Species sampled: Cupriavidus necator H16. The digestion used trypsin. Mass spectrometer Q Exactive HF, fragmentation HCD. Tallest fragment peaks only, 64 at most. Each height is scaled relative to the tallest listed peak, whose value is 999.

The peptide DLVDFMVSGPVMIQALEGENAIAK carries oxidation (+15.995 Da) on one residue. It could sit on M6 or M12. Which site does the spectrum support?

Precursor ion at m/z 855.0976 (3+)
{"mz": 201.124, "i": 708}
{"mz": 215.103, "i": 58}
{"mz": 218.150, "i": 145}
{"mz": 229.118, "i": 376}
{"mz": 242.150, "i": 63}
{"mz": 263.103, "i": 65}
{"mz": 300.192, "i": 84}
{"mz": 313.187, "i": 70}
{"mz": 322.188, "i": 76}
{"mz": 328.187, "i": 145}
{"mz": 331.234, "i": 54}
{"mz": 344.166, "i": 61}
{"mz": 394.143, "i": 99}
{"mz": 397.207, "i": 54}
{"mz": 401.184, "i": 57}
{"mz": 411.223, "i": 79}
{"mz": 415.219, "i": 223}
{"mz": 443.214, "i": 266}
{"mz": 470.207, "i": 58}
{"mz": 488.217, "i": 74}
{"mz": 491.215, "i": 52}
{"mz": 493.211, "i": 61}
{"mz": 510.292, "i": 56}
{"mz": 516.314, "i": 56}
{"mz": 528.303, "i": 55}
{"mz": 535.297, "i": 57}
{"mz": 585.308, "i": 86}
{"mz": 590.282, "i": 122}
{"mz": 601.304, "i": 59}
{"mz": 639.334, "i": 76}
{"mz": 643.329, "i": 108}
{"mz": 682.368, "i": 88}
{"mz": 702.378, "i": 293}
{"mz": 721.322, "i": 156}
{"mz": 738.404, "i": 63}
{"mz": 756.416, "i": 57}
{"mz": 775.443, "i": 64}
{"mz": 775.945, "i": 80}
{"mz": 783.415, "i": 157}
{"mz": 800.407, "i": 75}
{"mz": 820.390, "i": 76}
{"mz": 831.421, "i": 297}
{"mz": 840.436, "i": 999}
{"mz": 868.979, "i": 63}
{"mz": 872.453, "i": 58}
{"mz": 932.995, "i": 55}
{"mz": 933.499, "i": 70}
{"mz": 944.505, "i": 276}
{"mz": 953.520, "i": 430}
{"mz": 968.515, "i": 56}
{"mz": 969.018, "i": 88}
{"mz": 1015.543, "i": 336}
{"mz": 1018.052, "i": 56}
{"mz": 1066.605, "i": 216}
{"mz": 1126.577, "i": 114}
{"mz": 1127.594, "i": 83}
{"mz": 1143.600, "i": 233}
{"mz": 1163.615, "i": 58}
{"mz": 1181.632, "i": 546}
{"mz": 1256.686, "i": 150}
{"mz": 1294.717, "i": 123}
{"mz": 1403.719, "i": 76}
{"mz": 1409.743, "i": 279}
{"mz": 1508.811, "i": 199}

There is a fit between b6 at 721.322, b7 at 820.390 and y13 at 1403.719 and M12, and none between b6 at 721.322, b7 at 820.390 and y13 at 1403.719 and M6. DLVDFMVSGPVM(ox)IQALEGENAIAK, modified at M12.

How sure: confident
Ion assignments: 201.124 [a2], 215.103 [VD internal], 218.150 [y2], 229.118 [b2], 242.150 [IQ internal], 263.103 [DF internal], 300.192 [a3], 313.187 [IQA internal], 328.187 [b3], 331.234 [y3], 344.166 [PVM(ox) internal], 394.143 [DFM internal], 401.184 [GPVM(ox) internal], 415.219 [a4], 443.214 [b4], 493.211 [VDFM internal], 516.314 [y5], 585.308 [PVM(ox)IQ internal], 590.282 [b5], 702.378 [y7], 721.322 [b6], 820.390 [b7], 831.421 [y8], 872.453 [y17^2+], 944.505 [y9], 1015.543 [y10], 1126.577 [y11-17], 1143.600 [y11], 1256.686 [y12], 1403.719 [y13]